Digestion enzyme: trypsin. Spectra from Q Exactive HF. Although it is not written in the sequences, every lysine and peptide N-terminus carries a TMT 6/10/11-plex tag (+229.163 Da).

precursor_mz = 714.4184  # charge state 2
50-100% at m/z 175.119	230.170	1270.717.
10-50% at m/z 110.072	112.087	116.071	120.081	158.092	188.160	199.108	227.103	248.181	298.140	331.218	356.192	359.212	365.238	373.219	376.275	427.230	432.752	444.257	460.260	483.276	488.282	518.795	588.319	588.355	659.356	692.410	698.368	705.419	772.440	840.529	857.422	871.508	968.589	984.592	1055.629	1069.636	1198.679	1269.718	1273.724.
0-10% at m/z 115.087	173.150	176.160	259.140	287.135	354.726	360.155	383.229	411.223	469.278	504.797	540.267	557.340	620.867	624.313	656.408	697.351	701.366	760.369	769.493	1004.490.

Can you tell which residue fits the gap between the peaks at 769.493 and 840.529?
A residue mass of 71.037, that of alanine (A), matches the observed gap of 71.036.

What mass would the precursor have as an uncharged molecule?
Computed: 1426.822 Da. Method: (m/z − 1.00728) × 2.

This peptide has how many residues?
It has 11 residues.

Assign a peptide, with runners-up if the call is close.
ETQALVLAPTR
Conf.: high

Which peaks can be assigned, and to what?
112.087 (Imm-R-17); 158.092 (y1-17); 175.119 (y1); 199.108 (PT internal); 230.170 (cleaved tag); 259.140 (y2-17); 331.218 (a1); 356.192 (y3-17); 359.212 (b1); 373.219 (y3); 383.229 (LAPT internal); 427.230 (y4-17); 444.257 (y4); 460.260 (b2); 557.340 (y5); 588.319 (b3); 656.408 (y6); 659.356 (b4); 705.419 (parent-18^2); 769.493 (y7); 772.440 (b5); 840.529 (y8); 871.508 (b6); 968.589 (y9); 984.592 (b7); 1055.629 (b8); 1069.636 (y10)

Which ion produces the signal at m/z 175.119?
The ion observed at m/z 175.119 is y1. It represents the last residue (R), charge 1+.

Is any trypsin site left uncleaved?
Zero missed sites.

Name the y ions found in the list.
y1, y3, y4, y5, y6, y7, y8, y9 and y10.